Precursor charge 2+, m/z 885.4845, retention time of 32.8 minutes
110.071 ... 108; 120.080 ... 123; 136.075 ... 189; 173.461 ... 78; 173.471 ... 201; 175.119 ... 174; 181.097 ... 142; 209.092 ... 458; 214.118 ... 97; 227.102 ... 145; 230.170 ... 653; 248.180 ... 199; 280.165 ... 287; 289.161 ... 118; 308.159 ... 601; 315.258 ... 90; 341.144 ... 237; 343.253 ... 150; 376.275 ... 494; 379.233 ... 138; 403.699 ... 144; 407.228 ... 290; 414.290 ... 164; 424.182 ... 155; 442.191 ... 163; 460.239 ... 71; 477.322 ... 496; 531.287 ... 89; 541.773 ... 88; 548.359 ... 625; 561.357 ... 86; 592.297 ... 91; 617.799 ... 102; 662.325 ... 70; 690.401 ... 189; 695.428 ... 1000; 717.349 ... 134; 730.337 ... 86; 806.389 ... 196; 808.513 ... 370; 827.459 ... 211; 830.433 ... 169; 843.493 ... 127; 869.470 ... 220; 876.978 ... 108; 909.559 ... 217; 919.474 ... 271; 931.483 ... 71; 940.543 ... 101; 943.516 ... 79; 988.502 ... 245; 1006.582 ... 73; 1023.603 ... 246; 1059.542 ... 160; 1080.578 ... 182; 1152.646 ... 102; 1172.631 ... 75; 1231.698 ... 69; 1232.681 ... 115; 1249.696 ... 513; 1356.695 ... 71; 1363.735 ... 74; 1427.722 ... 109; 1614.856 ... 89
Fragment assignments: y1 = 175.119; y2 = 289.161; y4 = 531.287; y6 = 717.349; y7 = 830.433; y8 = 943.516; y9 = 1080.578; y11 = 1356.695; y12 = 1427.722; b1 = 343.253; b2 = 414.290; b3 = 561.357; b4 = 690.401; b5 = 827.459; b6 = 940.543; a1 = 315.258; p-NH3^2+ = 876.978; immonium H = 110.071; immonium F = 120.080; whole tag = 230.170
Best candidate: [TMT6plex]-LAFEHILGELENR
Probability: 0.90
Alternatives: none in contention
Modified residues: a TMT 6/10/11-plex tag on the N-terminus
Calculated monoisotopic mass: 1768.9675 Da
Bonds covered: 10 of 12
From protein: DNA-directed RNA polymerase subunit (CTHT_0058480, G0SCU7)
Precursor neutral mass: 1768.954 Da
Order taken from the database: G8-E9, L10-E11

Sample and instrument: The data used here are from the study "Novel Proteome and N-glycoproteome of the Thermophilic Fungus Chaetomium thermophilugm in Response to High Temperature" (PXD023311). The sample was taken from Thermochaetoides thermophila. Sample conditions: strain: CGMCC 3.17990; material: mycelium; medium: CCM medium; time: 3 days growth; temperature: 30, 50 and 55 °C mixed in one TMT set; fraction: 4. Proteolytic enzyme: trypsin. MS2 spectra: HCD, acquired on Q Exactive Plus.